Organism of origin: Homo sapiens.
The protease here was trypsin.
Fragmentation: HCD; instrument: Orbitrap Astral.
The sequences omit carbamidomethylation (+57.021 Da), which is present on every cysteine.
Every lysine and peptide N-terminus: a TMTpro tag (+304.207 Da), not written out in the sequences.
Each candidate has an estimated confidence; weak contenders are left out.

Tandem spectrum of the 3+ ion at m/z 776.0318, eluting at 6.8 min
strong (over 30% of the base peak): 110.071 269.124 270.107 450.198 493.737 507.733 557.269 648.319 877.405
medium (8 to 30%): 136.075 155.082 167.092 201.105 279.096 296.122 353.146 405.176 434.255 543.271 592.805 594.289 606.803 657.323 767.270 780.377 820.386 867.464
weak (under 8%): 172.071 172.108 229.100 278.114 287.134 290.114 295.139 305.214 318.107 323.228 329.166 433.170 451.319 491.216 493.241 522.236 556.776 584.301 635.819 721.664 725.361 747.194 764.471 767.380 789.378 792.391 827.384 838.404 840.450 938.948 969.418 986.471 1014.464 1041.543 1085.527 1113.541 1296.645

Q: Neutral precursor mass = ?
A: Using (m/z − 1.00728) × 3, the mass is 2325.074 Da.

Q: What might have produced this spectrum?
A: ECPEGHVVTYTPMAPGNY
Posterior probability: 0.99
Other candidates: none found

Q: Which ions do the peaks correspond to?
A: y2 = 296.12 | y3 = 353.15 | y4 = 450.20 | b1 = 434.26 | b2 = 594.29 | b4 = 820.39 | b5 = 877.41 | b6 = 1014.46 | b6^2 = 507.73 | b7 = 1113.54 | b7^2 = 557.27 | b8^2 = 606.80 | b9^2 = 657.32 | b11^2 = 789.38 | b14^2 = 938.95 | y2-H2O = 278.11 | y2-NH3 = 279.10 | y4-NH3 = 433.17 | b9-H2O^2 = 648.32 | b11-H2O^2 = 780.38 | a4 = 792.39 | a6 = 986.47 | internal-PG = 155.08 | internal-GN = 172.07 | internal-PM-CO = 201.11 | internal-PM = 229.10 | internal-PGN = 269.12 | imm H = 110.07 | imm Y = 136.08 | tag ion = 305.21

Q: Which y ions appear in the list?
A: y2, y3 and y4.